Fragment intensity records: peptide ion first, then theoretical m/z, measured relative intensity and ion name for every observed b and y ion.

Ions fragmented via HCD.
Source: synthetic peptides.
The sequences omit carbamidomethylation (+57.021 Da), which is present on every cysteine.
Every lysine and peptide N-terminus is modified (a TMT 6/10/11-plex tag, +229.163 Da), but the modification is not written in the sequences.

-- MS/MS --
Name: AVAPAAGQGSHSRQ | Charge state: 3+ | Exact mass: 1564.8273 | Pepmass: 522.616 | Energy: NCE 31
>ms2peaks
147.08, 33% y1
303.18, 8% y2
336.16, 31% y6^2
390.21, 21% y3
400.19, 9% y7^2
428.70, 34% y8^2
464.22, 26% y9^2
471.31, 79% b3
527.27, 26% y4
548.27, 13% y11^2
614.30, 16% y5
639.40, 100% b5
671.32, 80% y6
710.44, 47% b6
767.46, 22% b7
799.38, 10% y7
856.40, 51% y8
927.44, 15% y9

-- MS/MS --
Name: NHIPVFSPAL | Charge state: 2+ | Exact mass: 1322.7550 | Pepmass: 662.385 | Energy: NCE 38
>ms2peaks
132.10, 2% y1
203.14, 11% y2
300.19, 41% y3
344.21, 9% b1
387.22, 9% y4
395.74, 15% b5^2
469.28, 2% b6^2
481.27, 77% b2
490.78, 3% y9^2
512.79, 4% b7^2
561.32, 4% b8^2
594.36, 100% b3
596.84, 6% b9^2
691.41, 5% b4
730.41, 1% y7
790.48, 11% b5
937.55, 5% b6
1024.58, 4% b7

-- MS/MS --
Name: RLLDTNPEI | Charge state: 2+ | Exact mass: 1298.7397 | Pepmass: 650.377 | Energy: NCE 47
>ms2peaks
132.10, 6% y1
261.14, 4% y2
358.20, 13% y3
364.24, 100% b4^2
386.27, 28% b1
414.76, 11% b5^2
471.78, 28% b6^2
499.36, 7% b2
520.31, 6% b7^2
612.44, 11% b3
727.47, 61% b4
828.51, 9% b5
942.56, 27% b6

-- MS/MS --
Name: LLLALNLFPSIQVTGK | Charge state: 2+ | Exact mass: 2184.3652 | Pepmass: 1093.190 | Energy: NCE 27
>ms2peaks
343.25, 17% b1
376.28, 25% y1
433.30, 17% y2
456.34, 25% b2
534.34, 17% y3
569.42, 25% b3
640.46, 42% b4
753.54, 33% b5
761.47, 17% y5
867.59, 33% b6
980.67, 58% b7
1058.64, 100% y8
1127.74, 67% b8
1205.71, 42% y9
1318.79, 17% y10
1432.84, 25% y11
1545.92, 17% y12
1616.96, 8% y13
1730.04, 8% y14

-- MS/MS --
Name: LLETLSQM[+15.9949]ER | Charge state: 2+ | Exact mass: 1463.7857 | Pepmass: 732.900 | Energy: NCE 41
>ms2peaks
175.12, 91% y1
304.16, 27% y2
343.25, 100% b1
456.34, 48% b2
585.38, 75% b3
686.43, 82% b4
779.37, 2% y6
799.51, 37% b5
886.54, 33% b6
1014.60, 9% b7
1161.64, 3% b8

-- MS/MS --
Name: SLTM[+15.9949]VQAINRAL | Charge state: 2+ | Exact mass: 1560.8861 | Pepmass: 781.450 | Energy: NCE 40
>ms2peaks
132.10, 3% y1
203.14, 4% y2
317.20, 100% b1
359.24, 14% y3
430.29, 47% b2
473.28, 13% y4
531.33, 48% b3
586.37, 11% y5
657.40, 20% y6
678.37, 20% b4
680.38, 2% b10^2
715.90, 1% b11^2
777.44, 11% b5
785.46, 14% y7
884.53, 21% y8
905.50, 6% b6
976.53, 5% b7

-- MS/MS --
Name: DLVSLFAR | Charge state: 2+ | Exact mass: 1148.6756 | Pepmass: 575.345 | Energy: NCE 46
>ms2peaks
175.12, 100% y1
246.16, 14% y2
345.20, 84% b1
393.22, 9% y3
458.28, 60% b2
506.31, 6% y4
557.35, 47% b3
593.34, 11% y5
644.38, 70% b4
692.41, 7% y6
757.47, 13% b5
805.49, 27% y7
904.53, 3% b6

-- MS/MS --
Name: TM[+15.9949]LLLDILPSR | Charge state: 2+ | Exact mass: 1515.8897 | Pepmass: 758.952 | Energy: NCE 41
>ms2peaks
175.12, 30% y1
262.15, 2% y2
331.22, 23% b1
359.20, 29% y3
472.29, 12% y4
478.25, 7% b2
585.37, 100% y5
591.34, 9% b3
700.40, 10% y6
704.42, 7% b4
813.48, 10% y7
817.51, 2% b5
926.57, 10% y8
932.53, 17% b6
1039.65, 10% y9
1045.62, 3% b7

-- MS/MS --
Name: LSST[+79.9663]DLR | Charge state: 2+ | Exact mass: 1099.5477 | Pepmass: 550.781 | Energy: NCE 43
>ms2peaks
175.12, 26% y1
288.20, 100% y2
343.25, 13% b1
403.23, 2% y3
430.29, 10% b2
517.32, 2% b3

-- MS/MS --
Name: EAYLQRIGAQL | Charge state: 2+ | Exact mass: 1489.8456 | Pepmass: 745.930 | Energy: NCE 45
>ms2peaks
132.10, 5% y1
260.16, 4% y2
359.21, 64% b1
388.22, 2% y4
430.25, 68% b2
495.78, 8% b6^2
580.83, 3% b8^2
593.31, 100% b3
616.35, 2% b9^2
657.40, 6% y6
680.38, 2% b10^2
706.40, 46% b4
785.46, 9% y7
834.46, 20% b5
898.55, 6% y8
1061.61, 4% y9
1132.65, 13% y10

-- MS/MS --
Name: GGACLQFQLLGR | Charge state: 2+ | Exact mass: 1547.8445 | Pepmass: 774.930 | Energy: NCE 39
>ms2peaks
175.12, 52% y1
232.14, 24% y2
287.19, 18% b1
344.21, 17% b2
345.22, 17% y3
415.25, 29% b3
458.31, 17% y4
575.28, 96% b4
586.37, 13% y5
603.33, 2% y10^2
688.36, 55% b5
733.44, 14% y6
816.42, 100% b6
861.49, 14% y7
963.49, 30% b7
974.58, 11% y8
1091.55, 31% b8
1134.61, 10% y9
1204.63, 7% b9
1205.65, 8% y10
1262.67, 9% y11
1317.72, 3% b10